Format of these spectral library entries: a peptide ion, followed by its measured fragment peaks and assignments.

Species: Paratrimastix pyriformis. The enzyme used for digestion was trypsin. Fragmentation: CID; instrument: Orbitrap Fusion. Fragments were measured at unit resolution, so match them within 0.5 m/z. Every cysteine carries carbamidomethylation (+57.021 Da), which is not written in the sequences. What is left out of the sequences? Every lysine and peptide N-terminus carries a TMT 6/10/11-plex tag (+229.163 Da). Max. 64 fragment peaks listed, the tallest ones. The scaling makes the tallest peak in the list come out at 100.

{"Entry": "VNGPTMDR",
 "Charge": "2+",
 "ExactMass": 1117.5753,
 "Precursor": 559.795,
 "masses": [158.13, 175.15, 186.21, 230.22, 248.18, 255.11, 273.15, 290.20, 301.30, 329.29, 341.14, 346.34, 404.13, 409.32, 415.28, 421.21, 443.30, 444.24, 463.65, 472.21, 499.30, 500.26, 504.27, 505.33, 527.78, 529.00, 537.91, 538.86, 540.03, 542.04, 543.97, 544.99, 551.08, 553.74, 615.67, 619.17, 654.59, 659.36, 670.27, 676.35, 680.45, 681.46, 698.36, 699.39, 773.23, 790.31, 791.50, 801.50, 811.37, 829.45, 847.54, 871.46, 872.46, 889.52, 926.43, 927.48, 943.37, 944.56, 946.56, 960.46, 961.45, 962.45, 963.52, 964.62],
 "heights": [2, 25, 1, 20, 1, 1, 6, 2, 10, 17, 1, 1, 5, 2, 2, 2, 13, 1, 2, 2, 3, 12, 1, 2, 5, 4, 25, 8, 1, 4, 5, 1, 60, 6, 2, 5, 1, 2, 2, 11, 8, 4, 17, 1, 5, 33, 3, 3, 3, 14, 1, 1, 1, 9, 2, 5, 2, 100, 4, 6, 8, 15, 26, 15],
 "label": ["", "y1", "", "", "", "", "y2-17", "y2", "a1", "b1", "", "", "y3-17", "", "", "y3", "b2", "b2 isotope", "", "a3", "", "b3", "", "", "", "", "", "", "", "", "", "", "p-18^2+", "", "", "y5", "", "", "", "y6", "b5-18", "", "b5", "b5 isotope", "", "y7", "y7 isotope", "a6", "b6-18", "b6", "", "", "", "", "", "b7-17", "", "b7", "", "", "", "", "", ""]}
ID confidence: very high

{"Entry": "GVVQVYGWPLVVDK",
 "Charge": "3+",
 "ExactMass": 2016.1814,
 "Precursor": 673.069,
 "masses": [211.23, 310.31, 356.75, 376.25, 377.80, 438.38, 441.21, 450.32, 466.75, 473.40, 491.30, 492.18, 524.26, 536.93, 543.32, 545.92, 557.63, 559.84, 572.10, 589.30, 590.36, 591.35, 599.19, 608.20, 609.48, 611.25, 612.55, 613.56, 637.39, 640.65, 650.86, 651.77, 652.48, 653.40, 655.56, 656.40, 657.13, 659.91, 661.27, 663.91, 664.60, 689.42, 690.33, 712.37, 714.37, 715.28, 716.32, 717.25, 763.92, 764.95, 777.93, 802.52, 821.52, 875.54, 881.61, 898.50, 899.63, 900.86, 932.52, 933.35, 935.20, 960.00, 1118.95, 1142.88],
 "heights": [5, 13, 3, 24, 3, 7, 3, 86, 13, 4, 56, 4, 6, 4, 8, 21, 4, 78, 17, 4, 71, 6, 4, 25, 4, 3, 3, 4, 3, 5, 7, 6, 3, 7, 13, 4, 5, 4, 14, 6, 7, 20, 3, 15, 100, 7, 5, 3, 55, 5, 4, 9, 10, 16, 6, 3, 80, 8, 49, 6, 3, 3, 84, 3],
 "label": ["", "", "", "y1", "", "", "", "y6^2+", "b7^2+", "", "y2", "y2 isotope", "", "", "y7^2+", "", "", "b8^2+", "y8^2+", "", "y3", "y3 isotope", "", "b9^2+", "", "", "", "", "", "", "", "", "", "y9^2+", "", "", "", "", "", "", "", "y4", "y4 isotope", "b5", "b11^2+", "", "", "", "b12^2+", "", "", "y5", "b13^2+", "b6", "y6-18", "", "y6", "", "b7", "b7 isotope", "", "", "", ""]}
ID confidence: very high

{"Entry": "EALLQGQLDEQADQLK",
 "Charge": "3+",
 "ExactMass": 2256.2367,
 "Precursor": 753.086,
 "masses": [373.13, 375.34, 376.34, 377.30, 392.68, 414.32, 429.95, 466.28, 485.22, 486.19, 489.38, 520.33, 541.95, 543.36, 559.14, 588.35, 599.32, 600.39, 617.41, 636.11, 644.91, 655.07, 656.46, 663.85, 671.18, 672.26, 687.27, 715.26, 716.92, 718.91, 723.15, 727.96, 731.50, 732.45, 733.76, 735.64, 737.35, 741.12, 742.45, 763.49, 784.50, 785.69, 789.67, 800.44, 803.60, 821.01, 841.49, 876.22, 885.12, 931.56, 932.57, 941.69, 969.58, 970.68, 985.47, 1060.75, 1082.66, 1083.59, 1084.65, 1113.62, 1175.88, 1197.75, 1226.72, 1327.04],
 "heights": [1, 2, 41, 3, 2, 1, 1, 2, 3, 1, 19, 1, 10, 9, 2, 2, 3, 2, 6, 2, 2, 1, 13, 4, 2, 2, 2, 4, 1, 2, 2, 5, 3, 19, 2, 2, 4, 7, 2, 18, 16, 2, 1, 2, 12, 3, 2, 3, 7, 4, 4, 100, 11, 2, 2, 2, 8, 2, 2, 2, 3, 5, 1, 7],
 "label": ["", "", "y1", "y1 isotope", "", "", "", "", "", "", "y2", "", "b8^2+", "b3", "", "y8^2+", "", "", "y3", "", "y9^2+", "", "b4", "b10^2+", "", "", "", "", "", "", "", "b11^2+", "", "y4", "", "", "y11^2+", "", "", "b12^2+", "b5", "b5 isotope", "", "", "y5", "b13^2+", "", "", "b14^2+", "y6", "b15-18^2+", "b15^2+", "b7", "b7 isotope", "", "", "b8", "b8 isotope", "", "", "", "b9", "", ""]}
ID confidence: very high

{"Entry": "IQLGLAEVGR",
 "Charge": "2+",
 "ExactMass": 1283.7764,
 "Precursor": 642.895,
 "masses": [201.12, 215.27, 230.29, 232.17, 314.22, 315.32, 331.26, 332.09, 343.33, 360.31, 377.79, 413.40, 443.32, 460.12, 471.25, 514.21, 531.37, 556.42, 565.15, 580.10, 584.43, 603.96, 608.00, 613.53, 621.69, 623.37, 625.05, 627.11, 630.69, 634.04, 636.76, 674.54, 682.45, 701.40, 726.41, 747.85, 748.53, 754.47, 755.65, 757.75, 767.36, 814.45, 815.60, 821.87, 825.52, 828.53, 871.34, 924.55, 925.45, 926.68, 942.58, 943.69, 953.55, 954.69, 956.17, 1053.77, 1055.80, 1110.90, 1112.78, 1126.78, 1127.72, 1128.73, 1129.79, 1130.88],
 "heights": [3, 5, 37, 3, 6, 24, 52, 3, 39, 3, 7, 7, 7, 5, 44, 2, 11, 7, 2, 3, 32, 3, 4, 5, 9, 4, 3, 4, 3, 42, 2, 3, 3, 46, 5, 3, 5, 35, 4, 6, 5, 33, 3, 14, 30, 3, 5, 8, 16, 10, 75, 7, 2, 100, 5, 18, 21, 19, 4, 15, 19, 19, 28, 43],
 "label": ["", "y2-17", "", "y2", "", "a1", "y3", "", "b1", "", "", "", "", "y4", "b2", "y5-17", "y5", "a3", "", "", "b3", "", "", "a4", "", "b4-18", "", "", "", "p-18^2+", "", "", "", "y7", "", "", "", "b5", "b5 isotope", "", "", "y8", "y8 isotope", "", "b6", "", "", "y9-18", "y9-17", "", "y9", "y9 isotope", "", "b7", "", "b8", "", "b9", "", "", "", "", "", ""]}
ID confidence: very high

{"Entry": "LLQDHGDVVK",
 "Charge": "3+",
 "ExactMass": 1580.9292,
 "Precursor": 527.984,
 "masses": [230.24, 343.31, 349.40, 376.32, 377.27, 395.65, 400.35, 404.83, 409.63, 418.83, 433.41, 438.56, 442.31, 446.47, 447.29, 448.10, 474.38, 475.34, 476.39, 477.25, 489.54, 490.47, 494.64, 495.67, 496.40, 500.69, 504.89, 506.46, 509.96, 510.85, 511.91, 516.27, 518.91, 519.67, 522.00, 522.97, 540.31, 544.25, 545.44, 546.71, 553.70, 554.38, 574.41, 575.41, 576.28, 584.26, 589.70, 595.01, 603.84, 606.96, 612.75, 613.45, 614.96, 616.60, 620.21, 665.95, 689.38, 690.52, 699.39, 700.39, 712.44, 713.15, 714.84, 746.54],
 "heights": [5, 3, 3, 36, 3, 3, 3, 35, 4, 29, 3, 5, 20, 3, 28, 4, 5, 55, 4, 8, 5, 3, 4, 9, 6, 3, 100, 5, 6, 6, 9, 29, 5, 5, 54, 3, 20, 7, 11, 5, 5, 46, 28, 5, 4, 9, 4, 14, 15, 3, 6, 4, 3, 3, 3, 3, 19, 4, 28, 4, 5, 11, 3, 40],
 "label": ["", "b1", "", "y1", "y1 isotope", "", "", "", "", "b5^2+", "", "", "y6^2+", "", "b6^2+", "", "", "y2", "y2 isotope", "", "", "", "", "b7-18^2+", "", "", "b7^2+", "", "", "", "", "", "", "", "p-18^3+", "", "", "", "b8-18^2+", "", "", "b8^2+", "y3", "y3 isotope", "", "b3", "", "b9-18^2+", "b9^2+", "", "", "", "", "", "", "", "y4", "y4 isotope", "b4", "b4 isotope", "", "", "", "y5"]}
ID confidence: very high

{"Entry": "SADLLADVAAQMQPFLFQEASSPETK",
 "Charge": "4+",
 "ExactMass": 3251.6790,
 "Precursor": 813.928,
 "masses": [352.43, 365.51, 376.28, 395.93, 400.91, 458.35, 459.17, 477.28, 507.99, 543.46, 578.94, 580.16, 616.26, 642.80, 643.48, 703.38, 704.42, 708.62, 729.36, 769.25, 772.62, 790.42, 791.46, 793.07, 800.83, 833.41, 837.26, 837.92, 839.03, 845.12, 846.27, 851.53, 855.30, 856.05, 877.47, 878.60, 901.30, 902.24, 911.21, 915.54, 916.63, 919.42, 920.15, 950.91, 951.79, 961.48, 967.34, 985.30, 986.25, 989.44, 1014.61, 1015.57, 1024.84, 1049.50, 1084.58, 1085.56, 1086.76, 1117.59, 1120.84, 1156.72, 1157.70, 1267.15, 1284.86, 1543.96],
 "heights": [24, 7, 5, 5, 4, 6, 5, 8, 27, 62, 63, 4, 10, 10, 7, 85, 23, 100, 6, 9, 18, 16, 6, 24, 10, 6, 5, 7, 8, 13, 4, 5, 21, 37, 11, 6, 4, 8, 7, 18, 6, 18, 28, 5, 7, 4, 5, 20, 5, 6, 12, 8, 8, 14, 4, 13, 6, 4, 5, 9, 4, 6, 5, 5],
 "label": ["y4^2+", "", "y1", "y5^2+", "", "", "", "y2", "b8^2+", "b9^2+", "b10^2+", "", "b4", "b11^2+", "", "y4", "y4 isotope", "b12^2+", "b5", "", "b13^2+", "y5", "y5 isotope", "", "", "", "", "", "", "", "", "", "y13^2+", "", "y6", "y6 isotope", "", "", "", "b7", "b7 isotope", "y14^2+", "", "b16^2+", "", "", "", "y15^2+", "", "", "b8", "", "", "y16^2+", "y17^2+", "b9", "", "", "", "b10", "b10 isotope", "", "b11", "b13"]}
ID confidence: very high